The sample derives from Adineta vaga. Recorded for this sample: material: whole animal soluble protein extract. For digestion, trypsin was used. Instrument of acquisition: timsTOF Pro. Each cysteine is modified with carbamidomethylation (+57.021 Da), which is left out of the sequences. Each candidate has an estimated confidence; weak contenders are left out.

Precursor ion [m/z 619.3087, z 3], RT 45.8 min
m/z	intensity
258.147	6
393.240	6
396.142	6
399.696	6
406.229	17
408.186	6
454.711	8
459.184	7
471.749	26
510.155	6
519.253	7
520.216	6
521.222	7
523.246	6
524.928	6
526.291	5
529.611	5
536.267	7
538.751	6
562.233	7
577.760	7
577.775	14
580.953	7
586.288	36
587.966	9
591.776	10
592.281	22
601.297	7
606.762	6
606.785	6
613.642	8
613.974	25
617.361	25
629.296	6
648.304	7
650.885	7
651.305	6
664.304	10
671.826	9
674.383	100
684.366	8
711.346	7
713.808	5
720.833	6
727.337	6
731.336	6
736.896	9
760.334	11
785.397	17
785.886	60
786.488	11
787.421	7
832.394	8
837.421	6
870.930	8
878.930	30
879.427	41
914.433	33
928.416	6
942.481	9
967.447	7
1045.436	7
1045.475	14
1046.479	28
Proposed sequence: VWLDRDEMHGSIIER
How sure: high
Competing matches: -
Modified residues: none | Formula: C80H126N24O25S | Calculated monoisotopic mass: 1854.9047 Da | Mass error: -0.2 ppm | Cleavages seen: 8 of 14 | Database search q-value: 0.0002 | Stretches of unproven order: L3-D4, R5-D6, S11-R15
Assignments: y5 617.361, y6 674.383, y7^2 406.229, y8 942.481, y8^2 471.749, y9^2 536.267, y11^2 671.826, y13^2 785.886, y14^2 878.930, y14^3 586.288, b6 785.397, b7 914.433, b8 1045.475, b8^2 523.246, b9^2 591.776, y12-NH3^2 720.833, b12-H2O^2 711.346, b14-H2O^2 832.394, p-NH3^3 613.642, int(GSI) 258.147, y14^2 iso1 879.427